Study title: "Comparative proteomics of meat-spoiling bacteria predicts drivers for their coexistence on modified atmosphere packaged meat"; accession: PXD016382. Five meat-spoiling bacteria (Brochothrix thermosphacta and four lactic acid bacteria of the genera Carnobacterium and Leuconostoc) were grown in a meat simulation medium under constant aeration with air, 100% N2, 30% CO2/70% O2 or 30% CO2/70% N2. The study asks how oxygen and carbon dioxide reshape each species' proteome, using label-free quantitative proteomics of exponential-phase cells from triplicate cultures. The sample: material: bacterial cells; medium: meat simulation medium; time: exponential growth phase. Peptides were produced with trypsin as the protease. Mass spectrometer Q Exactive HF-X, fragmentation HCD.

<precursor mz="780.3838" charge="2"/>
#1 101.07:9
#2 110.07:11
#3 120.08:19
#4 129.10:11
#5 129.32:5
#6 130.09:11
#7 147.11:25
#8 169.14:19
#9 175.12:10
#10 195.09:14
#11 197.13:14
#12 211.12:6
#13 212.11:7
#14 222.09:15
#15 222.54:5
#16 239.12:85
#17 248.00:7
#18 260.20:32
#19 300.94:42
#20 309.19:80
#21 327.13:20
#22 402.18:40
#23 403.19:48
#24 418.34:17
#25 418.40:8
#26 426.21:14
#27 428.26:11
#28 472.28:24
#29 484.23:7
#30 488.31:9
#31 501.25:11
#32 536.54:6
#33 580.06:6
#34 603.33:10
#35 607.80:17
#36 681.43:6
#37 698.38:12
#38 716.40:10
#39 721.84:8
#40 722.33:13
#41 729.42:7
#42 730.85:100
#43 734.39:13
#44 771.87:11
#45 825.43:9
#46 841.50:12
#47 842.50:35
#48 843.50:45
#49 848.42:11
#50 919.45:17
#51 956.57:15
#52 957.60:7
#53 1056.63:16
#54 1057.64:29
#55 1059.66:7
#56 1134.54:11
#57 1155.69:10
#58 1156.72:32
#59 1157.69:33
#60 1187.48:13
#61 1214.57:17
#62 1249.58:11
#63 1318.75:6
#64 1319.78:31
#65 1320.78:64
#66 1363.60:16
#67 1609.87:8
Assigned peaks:
* 101.07 = imm Q
* 129.10 = y1-H2O
* 130.09 = y1-NH3
* 147.11 = y1
* 169.14 = a2
* 197.13 = b2
* 260.20 = y2
* 327.13 = internal PND
* 426.21 = b4
* 488.31 = y4
* 603.33 = y5
* 721.84 = y13-H2O(2+)
* 722.33 = y13-NH3(2+)
* 730.85 = y13(2+)
* 734.39 = y6
* 771.87 = parent-NH3(2+)
* 848.42 = y7
* 919.45 = y8
* 1134.54 = y10
* 1187.48 = b11
* 1249.58 = y11
* 1363.60 = y12
Putative peptide: VPNDSQANMDDILK
Assignment confidence: 99%
Modified residues: none
Formula: C64H106N18O25S
Error: +14.9 ppm
Cleavages seen: 12 of 13
Order not fixed by the main ion series: S5-Q6